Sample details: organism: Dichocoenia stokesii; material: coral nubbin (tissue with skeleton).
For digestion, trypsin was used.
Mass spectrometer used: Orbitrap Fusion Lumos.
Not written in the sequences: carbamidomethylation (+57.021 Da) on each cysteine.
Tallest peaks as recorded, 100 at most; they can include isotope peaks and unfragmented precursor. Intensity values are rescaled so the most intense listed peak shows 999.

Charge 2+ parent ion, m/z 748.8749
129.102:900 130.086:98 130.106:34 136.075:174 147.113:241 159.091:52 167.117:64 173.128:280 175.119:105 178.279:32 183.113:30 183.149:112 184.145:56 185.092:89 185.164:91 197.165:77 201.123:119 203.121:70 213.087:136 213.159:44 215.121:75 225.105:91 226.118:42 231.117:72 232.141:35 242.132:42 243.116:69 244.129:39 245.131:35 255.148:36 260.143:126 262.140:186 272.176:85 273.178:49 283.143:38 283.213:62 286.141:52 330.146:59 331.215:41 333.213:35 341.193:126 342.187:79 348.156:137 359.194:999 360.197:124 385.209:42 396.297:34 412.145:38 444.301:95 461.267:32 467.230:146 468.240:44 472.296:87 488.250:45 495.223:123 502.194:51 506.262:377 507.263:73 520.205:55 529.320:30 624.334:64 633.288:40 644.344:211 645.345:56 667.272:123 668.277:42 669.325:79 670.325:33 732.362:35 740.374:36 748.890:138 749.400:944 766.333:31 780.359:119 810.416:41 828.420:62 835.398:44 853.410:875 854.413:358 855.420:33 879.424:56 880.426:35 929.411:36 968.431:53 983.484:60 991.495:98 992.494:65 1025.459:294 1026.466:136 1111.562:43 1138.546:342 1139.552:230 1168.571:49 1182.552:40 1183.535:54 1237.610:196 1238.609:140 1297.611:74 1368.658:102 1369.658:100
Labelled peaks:
y1 +K: 147.113
y2 +D: 262.140
y3 +P: 359.194
y4 +F: 506.262
y5 +Y: 669.325
y7 +PS: 853.410
y8 +D: 968.431
y9 +G: 1025.459
y11 +VI: 1237.610
y12 +M: 1368.658
b2 +KM: 260.143
b4 +VI: 472.296
b5 +G: 529.320
b6 +D: 644.344
b8 +PS: 828.420
b9 +Y: 991.495
y1-H2O: 129.102
y1-NH3: 130.086
y2-H2O: 244.129
y4-H2O: 488.250
y7-H2O: 835.398
b2-H2O: 242.132
b2-NH3: 243.116
b3-NH3: 342.187
b8-H2O: 810.416
a3: 331.215
a4: 444.301
PS internal: 185.092
VI-CO internal: 185.164
MV-CO internal: 203.121
DP internal: 213.087
VI internal: 213.159
MV internal: 231.117
FP internal: 245.131
IGD internal: 286.141
PSY-H2O internal: 330.146
PSY internal: 348.156
VIGD internal: 385.209
PSYF internal: 495.223
imm. Y: 136.075
y1-H2O+i: 130.106
y3+i: 360.197
y4+i: 507.263
b6+i: 645.345
y5+i: 670.325
y7+i: 854.413
y7+2i: 855.420
b9+i: 992.494
y9+i: 1026.466
y11+i: 1238.609
y12+i: 1369.658
Proposed peptides:
- KMVIGDPSYFPDK (firm)
Elemental formula: C69H105N15O20S
Theoretical neutral mass: 1495.7381 Da
Error: -1.9 ppm
Intensity explained: 63%
Cleavages seen: 10 of 12
Neutral mass: 1495.735 Da
Specificity: one end was not made by the enzyme
Stretches of unproven order: V3-I4, P7-S8